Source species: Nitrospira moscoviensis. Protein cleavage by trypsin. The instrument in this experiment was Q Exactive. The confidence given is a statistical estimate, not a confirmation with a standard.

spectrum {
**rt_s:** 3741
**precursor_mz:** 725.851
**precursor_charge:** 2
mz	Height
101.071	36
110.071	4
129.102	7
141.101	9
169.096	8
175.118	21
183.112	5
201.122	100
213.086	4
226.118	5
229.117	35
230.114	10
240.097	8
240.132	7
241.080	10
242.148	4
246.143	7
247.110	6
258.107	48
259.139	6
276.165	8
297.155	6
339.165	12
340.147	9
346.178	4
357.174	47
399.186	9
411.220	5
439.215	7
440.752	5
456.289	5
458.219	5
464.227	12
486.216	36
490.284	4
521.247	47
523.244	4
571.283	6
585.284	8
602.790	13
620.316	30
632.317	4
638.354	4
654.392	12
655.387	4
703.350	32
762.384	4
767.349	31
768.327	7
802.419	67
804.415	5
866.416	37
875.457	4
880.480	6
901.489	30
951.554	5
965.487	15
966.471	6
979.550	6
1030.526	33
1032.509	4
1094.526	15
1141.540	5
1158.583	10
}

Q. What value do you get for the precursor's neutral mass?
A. Evaluating 2 × (m/z − 1.00728) gives 1449.687 Da.

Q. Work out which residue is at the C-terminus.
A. Arginine, written R.

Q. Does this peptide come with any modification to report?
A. Yes. Reportable: oxidation on M7.

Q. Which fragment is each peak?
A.
ion	m/z
imm. Q	101.071
y1	175.118
a2	201.122
b2	229.117
int. QE-28	230.114
int. QE-18	240.097
int. IQ	242.148
int. VM[+15.9949]	247.110
int. QE	258.107
y2-17	259.139
y2	276.165
b3-18	339.165
b3-17	340.147
int. VVM[+15.9949]	346.178
b3	357.174
a4	458.219
y4	464.227
b4	486.216
y5	521.247
b5	585.284
y11-18^2+	602.790
y6	620.316
y7-64	703.350
y7	767.349
y8-64	802.419
y8	866.416
y9-64	901.489
y9	965.487
y10-64	1030.526
y10	1094.526
y11-64	1158.583

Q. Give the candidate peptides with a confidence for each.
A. DIQEVVM[+15.9949]VGGMTR
Estimated confidence: very strong
Alternative assignments: none